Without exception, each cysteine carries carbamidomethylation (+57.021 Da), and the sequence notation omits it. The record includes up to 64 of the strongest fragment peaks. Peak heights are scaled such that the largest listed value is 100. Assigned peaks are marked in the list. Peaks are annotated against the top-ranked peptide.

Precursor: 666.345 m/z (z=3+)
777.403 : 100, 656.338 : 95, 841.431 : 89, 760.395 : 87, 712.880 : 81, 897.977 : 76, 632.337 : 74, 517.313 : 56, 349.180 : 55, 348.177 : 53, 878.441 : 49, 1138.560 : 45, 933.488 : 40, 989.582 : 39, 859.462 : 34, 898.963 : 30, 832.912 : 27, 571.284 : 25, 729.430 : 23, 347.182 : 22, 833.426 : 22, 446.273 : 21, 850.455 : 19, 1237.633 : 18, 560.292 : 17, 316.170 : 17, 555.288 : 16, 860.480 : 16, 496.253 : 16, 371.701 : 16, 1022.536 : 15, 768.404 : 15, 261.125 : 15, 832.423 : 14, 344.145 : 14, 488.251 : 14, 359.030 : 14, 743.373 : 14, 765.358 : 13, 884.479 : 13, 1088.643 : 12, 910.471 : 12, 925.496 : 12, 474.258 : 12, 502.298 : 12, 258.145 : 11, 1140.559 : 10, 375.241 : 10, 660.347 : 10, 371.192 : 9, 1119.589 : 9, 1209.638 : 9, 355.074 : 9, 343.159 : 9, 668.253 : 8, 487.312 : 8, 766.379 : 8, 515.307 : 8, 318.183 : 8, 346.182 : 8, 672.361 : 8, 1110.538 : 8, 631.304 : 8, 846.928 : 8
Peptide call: unknown

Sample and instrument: Source organism: Myxococcus xanthus DK 1622. Experimental condition: strain: DK1622 background; material: cells. The proteins had been digested by trypsin. Instrument: Orbitrap Exploris 480; fragmentation: HCD.